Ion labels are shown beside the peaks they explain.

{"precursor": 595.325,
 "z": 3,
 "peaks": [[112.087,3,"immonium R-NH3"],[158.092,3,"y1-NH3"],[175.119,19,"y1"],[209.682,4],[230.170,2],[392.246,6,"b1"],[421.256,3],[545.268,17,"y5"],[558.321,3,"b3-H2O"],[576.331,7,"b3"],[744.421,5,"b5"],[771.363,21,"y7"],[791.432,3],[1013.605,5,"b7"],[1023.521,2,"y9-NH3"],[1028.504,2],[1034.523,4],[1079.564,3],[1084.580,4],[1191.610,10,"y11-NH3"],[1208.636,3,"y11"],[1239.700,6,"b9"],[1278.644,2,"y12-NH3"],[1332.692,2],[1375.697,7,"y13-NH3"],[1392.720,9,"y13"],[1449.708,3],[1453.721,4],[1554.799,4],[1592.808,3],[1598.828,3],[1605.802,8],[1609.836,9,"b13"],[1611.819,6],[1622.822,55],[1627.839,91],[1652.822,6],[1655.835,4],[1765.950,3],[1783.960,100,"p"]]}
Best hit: [+304.2071]-SPSPALRPEPSGER - fairly high
Modifications: a TMTpro tag on the N-terminus; Molecular formula: C70[13C]7H127N21[15N]2O25; Theoretical neutral mass: 1782.9549 Da; Explained intensity: 52%; Bond coverage: 6 of 13; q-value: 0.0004; Protein match: Eukaryotic translation initiation factor 4 gamma 3 isoform X12 (EIF4G3, A0A9F5J2E8); Taxon: Python bivittatus; Neutral mass: 1782.953 Da; Order taken from the database: P2-S3, P4-A5, L6-R7, P8-E9, P10-E13

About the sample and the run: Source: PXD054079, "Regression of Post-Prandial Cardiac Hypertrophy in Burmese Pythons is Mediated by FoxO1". Species sampled: Python bivittatus. Conditions of this sample: material: heart ventricle tissue; mixed: pooled feeding timepoints (TMT multiplex). The peptides come from proteins digested with trypsin. The mass spectrometer was Q Exactive HF-X. Fragment peaks have been charge-reduced to 1+ wherever their charge could be determined.